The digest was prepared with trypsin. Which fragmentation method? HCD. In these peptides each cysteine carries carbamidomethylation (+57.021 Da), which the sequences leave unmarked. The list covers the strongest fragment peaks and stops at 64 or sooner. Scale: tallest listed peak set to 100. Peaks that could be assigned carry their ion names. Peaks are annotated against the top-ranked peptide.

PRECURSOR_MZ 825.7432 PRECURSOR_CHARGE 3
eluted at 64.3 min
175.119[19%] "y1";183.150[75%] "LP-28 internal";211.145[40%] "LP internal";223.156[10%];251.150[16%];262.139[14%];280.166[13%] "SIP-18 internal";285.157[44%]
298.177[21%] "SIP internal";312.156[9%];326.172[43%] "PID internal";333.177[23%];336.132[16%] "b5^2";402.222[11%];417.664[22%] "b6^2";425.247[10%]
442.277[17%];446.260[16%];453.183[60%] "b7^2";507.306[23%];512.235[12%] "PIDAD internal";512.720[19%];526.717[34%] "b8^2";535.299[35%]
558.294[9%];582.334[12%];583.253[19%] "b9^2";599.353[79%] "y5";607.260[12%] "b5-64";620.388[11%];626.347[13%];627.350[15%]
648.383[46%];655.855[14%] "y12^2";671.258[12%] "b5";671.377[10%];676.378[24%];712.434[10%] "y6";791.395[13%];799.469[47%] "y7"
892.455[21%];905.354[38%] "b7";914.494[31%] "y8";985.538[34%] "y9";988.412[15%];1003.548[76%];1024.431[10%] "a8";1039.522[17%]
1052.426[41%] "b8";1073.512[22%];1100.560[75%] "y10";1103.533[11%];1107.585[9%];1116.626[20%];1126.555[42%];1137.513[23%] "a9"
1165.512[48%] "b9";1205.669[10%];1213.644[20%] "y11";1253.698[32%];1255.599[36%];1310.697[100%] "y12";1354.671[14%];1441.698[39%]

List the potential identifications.
1. HRDM(+15.99)DYAFLPIDADSIPEVVR (0.99)
Likely also present: GVQIHLPVDFVIADK (2+, m/z 825.97): y2 262.139, b3 285.157, y3 333.177, y4 446.260, b5 535.299, b6 648.383, y9 1003.548, y10 1116.626, b11 1205.669, y11 1253.698